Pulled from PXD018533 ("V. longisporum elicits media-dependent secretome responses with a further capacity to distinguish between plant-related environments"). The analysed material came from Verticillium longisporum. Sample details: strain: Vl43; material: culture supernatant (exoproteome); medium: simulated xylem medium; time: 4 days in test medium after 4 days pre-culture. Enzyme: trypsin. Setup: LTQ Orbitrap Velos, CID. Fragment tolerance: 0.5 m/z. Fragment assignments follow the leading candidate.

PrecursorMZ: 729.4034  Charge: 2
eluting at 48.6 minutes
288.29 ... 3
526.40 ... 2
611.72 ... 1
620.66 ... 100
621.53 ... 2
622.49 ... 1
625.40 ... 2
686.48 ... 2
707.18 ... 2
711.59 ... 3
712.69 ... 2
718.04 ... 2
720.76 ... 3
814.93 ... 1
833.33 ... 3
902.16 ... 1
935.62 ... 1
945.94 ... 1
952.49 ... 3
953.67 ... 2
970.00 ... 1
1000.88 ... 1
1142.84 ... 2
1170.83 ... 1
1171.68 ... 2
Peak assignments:
  833.33 y7
  620.66 y11^2+
Sequence: FAPPLVISETDLR, 0.99
Modifications: none
Calculated mass: 1456.7926 Da
Precursor error: -0.2 ppm
Intensity explained: 72%
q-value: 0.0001
Neutral mass: 1456.792 Da
Residues whose order the peaks leave open: F1-A2, P3-V6, I7-R13